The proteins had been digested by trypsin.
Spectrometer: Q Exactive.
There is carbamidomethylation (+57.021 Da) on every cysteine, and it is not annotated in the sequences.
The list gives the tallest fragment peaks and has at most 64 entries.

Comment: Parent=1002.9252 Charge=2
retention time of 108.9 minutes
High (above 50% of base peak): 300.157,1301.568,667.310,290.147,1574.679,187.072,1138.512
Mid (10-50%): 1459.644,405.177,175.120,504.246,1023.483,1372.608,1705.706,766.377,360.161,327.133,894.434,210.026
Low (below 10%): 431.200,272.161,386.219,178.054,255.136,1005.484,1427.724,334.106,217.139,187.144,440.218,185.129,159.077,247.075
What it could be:
#1 DALMDSAYDEQVYVDDR	99%
Modifications: none
Calculated mass: 2003.8419 Da
Error: -3.0 ppm
Cleavages seen: 15 of 16
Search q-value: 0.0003
Ion assignments:
| m/z | ion |
|---|---|
| 175.120 | y1 |
| 290.147 | y2 |
| 405.177 | y3 |
| 504.246 | y4 |
| 667.310 | y5 |
| 766.377 | y6 |
| 894.434 | y7 |
| 1023.483 | y8 |
| 1138.512 | y9 |
| 1301.568 | y10 |
| 1372.608 | y11 |
| 1459.644 | y12 |
| 1574.679 | y13 |
| 1705.706 | y14 |
| 187.072 | b2 |
| 300.157 | b3 |
| 431.200 | b4 |
| 1005.484 | y8-18 |
| 159.077 | a2 |
| 272.161 | a3 |
| 185.129 | int. AL |
| 247.075 | int. MD |
| 334.106 | int. MDS |
| 360.161 | int. LMD |